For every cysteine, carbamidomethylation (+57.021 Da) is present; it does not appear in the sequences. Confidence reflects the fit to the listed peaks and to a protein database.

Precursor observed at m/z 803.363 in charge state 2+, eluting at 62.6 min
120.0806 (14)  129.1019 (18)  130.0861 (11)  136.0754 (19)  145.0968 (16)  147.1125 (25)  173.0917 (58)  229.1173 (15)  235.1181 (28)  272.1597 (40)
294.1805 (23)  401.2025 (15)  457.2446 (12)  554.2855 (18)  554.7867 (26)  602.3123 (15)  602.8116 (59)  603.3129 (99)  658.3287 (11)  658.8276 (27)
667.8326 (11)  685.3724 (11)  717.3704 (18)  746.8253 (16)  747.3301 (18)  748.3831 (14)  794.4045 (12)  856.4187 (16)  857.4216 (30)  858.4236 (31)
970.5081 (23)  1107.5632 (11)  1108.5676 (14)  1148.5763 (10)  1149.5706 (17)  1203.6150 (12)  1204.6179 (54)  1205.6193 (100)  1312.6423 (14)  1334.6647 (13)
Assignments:
ion	m/z
y1 +K	147.1125
y6	748.3831
y13 2+	746.8253
y1-H2O	129.1019
y1-NH3	130.0861
y5-NH3	602.3123
y13 2+ iso1	747.3301
Likeliest peptide: IPDSCADVEELTEK (tentative)
Observed mass: 1604.711 Da
Another precursor seems to contribute: TAVEPHIGDVQYFK (2+, m/z 802.41): b2 173.0917, b3 272.1597, y2 294.1805, b4 401.2025, y3 457.2446, y7 856.4187, y10 1203.6150

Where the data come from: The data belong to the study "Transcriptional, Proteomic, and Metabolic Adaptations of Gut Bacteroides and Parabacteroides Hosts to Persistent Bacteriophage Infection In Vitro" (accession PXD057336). Digestion: trypsin. Spectra from Orbitrap Exploris 480, fragmentation method HCD.